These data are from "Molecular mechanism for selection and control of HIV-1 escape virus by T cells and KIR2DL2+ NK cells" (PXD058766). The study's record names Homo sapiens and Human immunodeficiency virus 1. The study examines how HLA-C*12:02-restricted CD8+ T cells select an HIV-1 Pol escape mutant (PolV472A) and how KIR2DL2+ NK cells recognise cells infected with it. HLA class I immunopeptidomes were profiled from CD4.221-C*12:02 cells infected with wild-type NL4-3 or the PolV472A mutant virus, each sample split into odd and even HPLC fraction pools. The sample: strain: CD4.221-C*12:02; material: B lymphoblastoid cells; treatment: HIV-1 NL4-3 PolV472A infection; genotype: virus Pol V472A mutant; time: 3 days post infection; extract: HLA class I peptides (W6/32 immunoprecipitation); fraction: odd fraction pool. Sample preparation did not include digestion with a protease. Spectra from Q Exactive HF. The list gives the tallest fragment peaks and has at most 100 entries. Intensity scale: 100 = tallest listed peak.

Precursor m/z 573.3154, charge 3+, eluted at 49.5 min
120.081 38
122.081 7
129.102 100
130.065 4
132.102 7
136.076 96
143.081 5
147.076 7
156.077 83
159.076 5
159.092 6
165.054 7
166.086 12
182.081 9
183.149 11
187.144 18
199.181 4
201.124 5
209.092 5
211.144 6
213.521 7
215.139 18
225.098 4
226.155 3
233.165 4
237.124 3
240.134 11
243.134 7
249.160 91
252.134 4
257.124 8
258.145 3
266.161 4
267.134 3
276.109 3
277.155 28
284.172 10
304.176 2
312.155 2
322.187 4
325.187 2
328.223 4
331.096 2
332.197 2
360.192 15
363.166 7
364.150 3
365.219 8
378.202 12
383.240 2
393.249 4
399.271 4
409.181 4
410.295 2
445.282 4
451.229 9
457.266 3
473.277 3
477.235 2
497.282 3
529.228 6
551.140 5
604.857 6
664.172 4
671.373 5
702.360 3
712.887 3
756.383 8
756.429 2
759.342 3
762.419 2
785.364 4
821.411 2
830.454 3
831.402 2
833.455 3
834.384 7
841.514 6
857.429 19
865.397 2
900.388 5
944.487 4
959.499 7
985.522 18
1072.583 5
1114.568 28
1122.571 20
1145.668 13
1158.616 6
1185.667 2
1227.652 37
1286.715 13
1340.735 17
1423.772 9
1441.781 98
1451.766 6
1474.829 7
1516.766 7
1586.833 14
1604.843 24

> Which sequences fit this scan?
LYTLIEKTMQNVKH [99%]

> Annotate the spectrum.
1441.781 → y12
136.076 → Y immonium
249.160 → a2
156.077 → y1
1227.652 → y10
1114.568 → y9
277.155 → b2
1604.843 → y13
857.429 → y7
215.139 → internal-TL
187.144 → internal-TL-CO
985.522 → y8
1340.735 → y11
360.192 → b3-H2O
1586.833 → y13-H2O
378.202 → b3
240.134 → internal-EK-H2O
284.172 → y2
1423.772 → y12-H2O
756.383 → y6
243.134 → internal-IE
328.223 → internal-TLI
266.161 → y2-H2O
497.282 → y4
473.277 → b4-H2O
258.145 → internal-EK
712.887 → y12-NH3^2+
457.266 → internal-TLIE
383.240 → y3

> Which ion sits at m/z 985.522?
Identity of m/z 985.522: y8 - the last 8 residues (KTMQNVKH), charge 1+.